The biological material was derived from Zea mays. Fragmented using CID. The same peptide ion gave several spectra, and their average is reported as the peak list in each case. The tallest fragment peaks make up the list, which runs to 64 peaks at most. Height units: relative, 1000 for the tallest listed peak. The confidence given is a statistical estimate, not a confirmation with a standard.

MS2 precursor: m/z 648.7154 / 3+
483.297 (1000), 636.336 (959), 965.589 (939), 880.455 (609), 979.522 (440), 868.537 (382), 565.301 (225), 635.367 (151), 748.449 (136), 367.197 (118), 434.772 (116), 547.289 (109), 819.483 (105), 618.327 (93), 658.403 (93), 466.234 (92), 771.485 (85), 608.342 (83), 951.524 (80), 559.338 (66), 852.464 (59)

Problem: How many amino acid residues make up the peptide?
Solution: The peptide is 19 residues long.

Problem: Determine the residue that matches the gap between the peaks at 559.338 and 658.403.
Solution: With a residue mass of 99.068, valine (V) matches the gap of 99.065.

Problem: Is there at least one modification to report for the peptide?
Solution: No, nothing to report.

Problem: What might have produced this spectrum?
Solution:
1. AHGVTVAPFVPPIVVEIAK | confident, 99%

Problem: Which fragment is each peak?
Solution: 559.34 (y5), 658.40 (y6), 771.49 (y7), 868.54 (y8), 434.77 (y8++), 965.59 (y9), 483.30 (y9++), 466.23 (b5), 565.30 (b6), 636.34 (b7), 367.20 (b8++), 880.46 (b9), 979.52 (b10), 547.29 (b6-H2O), 618.33 (b7-H2O), 608.34 (a7), 852.46 (a9), 951.52 (a10), 635.37 (int(PPIVVE))

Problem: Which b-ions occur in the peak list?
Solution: b5, b6, b7, b8, b9 and b10.